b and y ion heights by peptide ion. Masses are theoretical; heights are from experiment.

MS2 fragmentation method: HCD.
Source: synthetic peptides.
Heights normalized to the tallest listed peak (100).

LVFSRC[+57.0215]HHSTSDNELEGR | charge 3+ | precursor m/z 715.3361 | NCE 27
175.119 6 y1
213.160 22 b2
232.140 36 y2
450.729 9 b7^2
474.267 16 y4
519.259 73 b8^2
562.775 64 b9^2
603.310 4 y5
613.298 14 b10^2
622.779 72 y11^2
656.814 6 b11^2
691.308 6 y12^2
714.328 47 b12^2
717.353 35 y6
771.349 13 b13^2
832.380 16 y7
835.871 26 b14^2
849.374 7 y14^2
892.413 5 b15^2
892.890 23 y15^2
900.451 95 b7
919.412 32 y8
956.934 26 b16^2
966.424 100 y16^2
985.445 5 b17^2
1015.958 11 y17^2
1020.459 60 y9
1037.510 8 b8
1107.491 98 y10
1244.550 7 y11

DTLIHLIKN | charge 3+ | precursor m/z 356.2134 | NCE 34
133.061 70 y1
217.082 19 b2
244.166 3 y4^2
261.156 52 y2
312.695 100 y5^2
369.237 45 y6^2
374.240 27 y3
425.779 10 y7^2
487.324 26 y4
624.383 25 y5
737.467 4 y6

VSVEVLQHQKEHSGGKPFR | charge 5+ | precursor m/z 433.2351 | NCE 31
175.119 15 y1
187.108 35 b2
210.124 8 y3^2
322.187 4 y2
374.709 8 y7^2
415.219 4 b4
419.240 27 y3
424.227 7 y11^3
443.238 13 y8^2
469.913 18 y12^3
501.263 7 b13^3
507.759 7 y9^2
512.599 11 y13^3
550.294 49 y14^3
571.807 11 y10^2
583.317 54 y15^3
614.327 10 b17^3
626.331 100 y16^3
635.836 14 y11^2
659.354 5 y17^3
661.378 14 y6
663.350 5 b18^3
704.366 43 y12^2
748.410 20 y7
768.395 9 y13^2
824.937 13 y14^2
885.469 4 y8

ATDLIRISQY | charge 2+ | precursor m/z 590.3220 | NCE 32
173.092 32 b2
182.081 35 y1
288.119 45 b3
310.140 7 y2
335.698 2 b6^2
397.172 5 y3
401.203 15 b4
510.256 1 y4
514.287 3 b5
666.357 54 y5
670.388 32 b6
779.441 75 y6
783.472 13 b7
870.504 25 b8
892.525 44 y7
998.563 25 b9
1007.552 100 y8
1108.600 7 y9

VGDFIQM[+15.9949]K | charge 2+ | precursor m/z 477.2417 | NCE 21
147.113 6 y1
157.097 35 b2
272.124 32 b3
294.148 11 y2
341.683 3 y5^2
399.197 12 y6^2
419.193 13 b4
422.207 27 y3
427.707 11 y7^2
532.277 11 b5
535.291 36 y4
660.335 4 b6
682.359 31 y5
797.386 56 y6
807.371 3 b7
854.408 100 y7

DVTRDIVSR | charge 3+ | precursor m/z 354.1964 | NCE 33
175.119 54 y1
215.103 5 b2
262.151 29 y2
361.219 31 y3
373.219 7 y6^2
423.743 100 y7^2
472.251 5 b4
473.277 8 y8^2
474.303 13 y4
587.278 14 b5
589.330 25 y5

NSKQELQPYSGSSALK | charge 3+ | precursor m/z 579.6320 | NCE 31
147.113 12 y1
202.082 4 b2
260.197 3 y2
294.143 4 b5^2
350.685 8 b6^2
406.711 3 y8^2
414.714 7 b7^2
418.266 3 y4
455.237 49 y9^2
458.236 9 b4
463.241 4 b8^2
505.298 4 y5
562.320 10 y6
587.278 29 b5
588.288 7 b10^2
649.352 53 y7
700.362 31 b6
704.359 5 y13^2
768.407 6 y14^2
812.415 23 y8
828.421 19 b7
909.468 100 y9

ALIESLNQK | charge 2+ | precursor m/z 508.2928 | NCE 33
147.113 5 y1
185.128 70 b2
275.171 9 y2
298.213 11 b3
359.690 1 y6^2
389.214 27 y3
416.232 10 y7^2
427.255 2 b4
472.774 1 y8^2
502.298 13 y4
514.287 1 b5
589.330 79 y5
718.373 100 y6
831.457 80 y7
944.541 2 y8

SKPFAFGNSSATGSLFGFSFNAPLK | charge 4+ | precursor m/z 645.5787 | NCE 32
147.113 24 y1
216.134 30 b2
260.197 6 y2
313.187 3 b3
345.203 7 y6^2
357.250 63 y3
388.719 5 y7^2
428.287 25 y4
460.255 3 b4
462.253 4 y8^2
468.732 2 b9^2
531.293 7 b5
542.330 46 y5
564.298 3 y10^2
670.318 6 b14^2
678.361 9 b6
689.398 59 y6
726.859 5 b15^2
735.382 4 b7
776.430 100 y7
828.904 3 b17^2
849.425 6 b8
923.499 17 y8
936.457 3 b9
980.520 44 y9
1094.526 3 b11
1127.588 9 y10
1339.628 3 b14